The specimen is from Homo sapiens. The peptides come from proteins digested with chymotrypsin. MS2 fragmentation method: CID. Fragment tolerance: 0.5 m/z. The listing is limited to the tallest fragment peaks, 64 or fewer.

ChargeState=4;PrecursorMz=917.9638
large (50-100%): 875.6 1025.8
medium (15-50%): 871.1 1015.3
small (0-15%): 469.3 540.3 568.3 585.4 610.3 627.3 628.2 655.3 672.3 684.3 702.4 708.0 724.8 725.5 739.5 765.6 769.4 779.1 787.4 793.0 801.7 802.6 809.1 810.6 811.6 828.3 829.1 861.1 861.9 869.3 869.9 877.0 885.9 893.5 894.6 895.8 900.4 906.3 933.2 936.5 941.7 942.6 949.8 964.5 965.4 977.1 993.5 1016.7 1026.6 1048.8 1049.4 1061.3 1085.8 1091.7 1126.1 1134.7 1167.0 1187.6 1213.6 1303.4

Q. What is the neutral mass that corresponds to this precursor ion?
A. 3667.826 Da; that is (m/z − 1.00728) times 4.

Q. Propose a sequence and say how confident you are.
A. GNPEQTPVLKPEEEAPAPEVGASKPEGIDSRPETL
Probability: 0.99

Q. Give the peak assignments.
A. 610.3 = b6-NH3+ | 627.3 = b6+ | 684.3 = y6-H2O+ or y20+++ | 702.4 = y6+ | 779.1 = y15++ | 801.7 = b15-H2O++ | 810.6 = b15++ | 894.6 = b17++ | 941.7 = y18++ | 1015.3 = y29+++ | 1025.8 = y20++ | 1048.8 = y30+++ or b20-NH3++ | 1061.3 = y21++ | 1091.7 = y31+++ | 1167.0 = y33+++ | 1213.6 = y11+ | 1303.4 = y25++

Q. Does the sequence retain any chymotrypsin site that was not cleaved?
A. 1 left uncut: after L9.